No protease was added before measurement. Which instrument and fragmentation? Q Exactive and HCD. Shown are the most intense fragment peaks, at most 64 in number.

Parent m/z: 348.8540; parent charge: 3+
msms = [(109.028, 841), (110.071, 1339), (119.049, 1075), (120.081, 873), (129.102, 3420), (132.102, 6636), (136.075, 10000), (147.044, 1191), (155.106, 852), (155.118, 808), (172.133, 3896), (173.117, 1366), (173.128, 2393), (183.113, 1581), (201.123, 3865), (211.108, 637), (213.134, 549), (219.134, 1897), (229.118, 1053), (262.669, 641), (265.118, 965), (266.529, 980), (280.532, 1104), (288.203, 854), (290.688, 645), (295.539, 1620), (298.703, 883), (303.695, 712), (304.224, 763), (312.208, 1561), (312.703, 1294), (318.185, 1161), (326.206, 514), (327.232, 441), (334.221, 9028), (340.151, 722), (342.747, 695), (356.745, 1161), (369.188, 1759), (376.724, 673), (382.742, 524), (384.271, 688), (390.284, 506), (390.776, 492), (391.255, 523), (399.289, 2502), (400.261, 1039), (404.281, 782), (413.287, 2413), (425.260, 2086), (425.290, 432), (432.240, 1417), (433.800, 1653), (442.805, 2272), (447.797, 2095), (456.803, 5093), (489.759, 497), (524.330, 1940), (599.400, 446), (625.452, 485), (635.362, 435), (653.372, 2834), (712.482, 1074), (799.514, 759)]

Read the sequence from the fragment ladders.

Precursor m/z 348.8540 at 3+ works out to 1043.540 Da neutral mass.

y ladder (C-terminus first), start = water + proton (19.018):
y1 132.102: +113.084 = L/I
y2 288.203: +156.101 = R
y3 425.260: +137.057 = H
y4 524.330: +99.070 = V
y5 653.372: +129.042 = E
Gap between the last y ion and the whole peptide (MH+): 391.18 = a gap, left open

These singly charged ions give only part of the sequence: <391.18>EVHRL. Each L may be isoleucine.

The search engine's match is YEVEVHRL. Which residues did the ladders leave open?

The gap of 391.18 is YEV, calculated 391.174.
Peptide mass: 1043.540 Da (calculated).

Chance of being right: 98%
Labelled peaks: Imm-H at 110.071, y1 at 132.102, Imm-Y at 136.075, y3^2 at 213.134, y4^2 at 262.669, a2 at 265.118, y2 at 288.203, y5-H2O^2 at 318.185, y6^2 at 376.724, y3 at 425.260, y7-H2O^2 at 432.240, y4 at 524.330, y5-H2O at 635.362, y5 at 653.372